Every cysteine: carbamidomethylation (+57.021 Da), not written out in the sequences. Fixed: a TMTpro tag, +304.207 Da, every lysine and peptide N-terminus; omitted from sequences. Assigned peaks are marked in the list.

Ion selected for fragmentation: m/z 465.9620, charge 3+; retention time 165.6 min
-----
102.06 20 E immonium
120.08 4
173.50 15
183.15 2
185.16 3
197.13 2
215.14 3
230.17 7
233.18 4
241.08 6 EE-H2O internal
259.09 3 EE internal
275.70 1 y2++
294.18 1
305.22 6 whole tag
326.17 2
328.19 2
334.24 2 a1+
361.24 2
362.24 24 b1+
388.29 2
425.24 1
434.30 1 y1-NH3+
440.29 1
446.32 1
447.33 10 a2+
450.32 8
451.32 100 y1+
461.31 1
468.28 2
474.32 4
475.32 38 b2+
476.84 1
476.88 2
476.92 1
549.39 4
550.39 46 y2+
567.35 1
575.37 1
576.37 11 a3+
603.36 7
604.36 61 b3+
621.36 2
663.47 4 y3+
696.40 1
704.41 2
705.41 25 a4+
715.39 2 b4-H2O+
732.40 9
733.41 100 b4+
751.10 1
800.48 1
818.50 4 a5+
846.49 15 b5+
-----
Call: GLEELVK
Confidence: confident
Mods: only the fixed ones
Explained intensity: 83%
Bond coverage: 6 of 6
Protein: Filamin-B (Flnb, Q80X90)
Position in protein: 496-502
Residues whose order the peaks leave open: none

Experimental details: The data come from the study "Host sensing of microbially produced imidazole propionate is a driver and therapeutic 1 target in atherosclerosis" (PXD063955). The sample comes from Mus musculus. Digestion was done with trypsin. Which instrument and fragmentation? Orbitrap Fusion and HCD.